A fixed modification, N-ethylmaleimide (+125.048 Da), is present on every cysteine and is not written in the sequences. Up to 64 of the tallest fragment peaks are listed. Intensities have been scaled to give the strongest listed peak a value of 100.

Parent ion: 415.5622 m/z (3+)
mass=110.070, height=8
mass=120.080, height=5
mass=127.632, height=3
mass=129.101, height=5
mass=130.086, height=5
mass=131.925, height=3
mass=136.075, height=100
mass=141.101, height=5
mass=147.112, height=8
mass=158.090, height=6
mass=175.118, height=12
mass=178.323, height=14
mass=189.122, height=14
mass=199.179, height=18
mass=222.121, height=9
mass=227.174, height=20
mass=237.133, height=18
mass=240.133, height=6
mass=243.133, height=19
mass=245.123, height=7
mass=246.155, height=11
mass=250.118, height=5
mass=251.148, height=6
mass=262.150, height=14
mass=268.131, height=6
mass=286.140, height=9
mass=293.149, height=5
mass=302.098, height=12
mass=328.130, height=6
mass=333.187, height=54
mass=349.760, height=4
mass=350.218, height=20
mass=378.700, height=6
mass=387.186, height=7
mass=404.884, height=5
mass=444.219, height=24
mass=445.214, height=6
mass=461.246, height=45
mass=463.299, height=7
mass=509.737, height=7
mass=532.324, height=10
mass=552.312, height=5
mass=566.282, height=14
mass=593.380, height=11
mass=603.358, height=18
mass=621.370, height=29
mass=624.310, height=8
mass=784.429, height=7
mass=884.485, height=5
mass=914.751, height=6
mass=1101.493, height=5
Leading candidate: VHLLSAYQASR [high]
Molecular formula: C55H89N17O16
Intensity explained: 66%
Bond coverage: 8 of 10
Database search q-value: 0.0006
Order not fixed by the main ion series: V1-H2, S5-A6
Peaks accounted for: 175.118 (y1) | 262.150 (y2) | 333.187 (y3) | 461.246 (y4) | 624.310 (y5) | 237.133 (b2) | 350.218 (b3) | 463.299 (b4) | 621.370 (b6) | 784.429 (b7) | 158.090 (y1-NH3) | 245.123 (y2-NH3) | 444.219 (y4-NH3) | 222.121 (y4-H2O^2+) | 532.324 (b5-H2O) | 603.358 (b6-H2O) | 199.179 (internal LL-CO) | 227.174 (internal LL) | 251.148 (internal HL) | 110.070 (immonium H) | 136.075 (immonium Y)

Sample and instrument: The study covers Yarrowia lipolytica and Rhodotorula toruloides. Digest: trypsin. Fragmentation = HCD.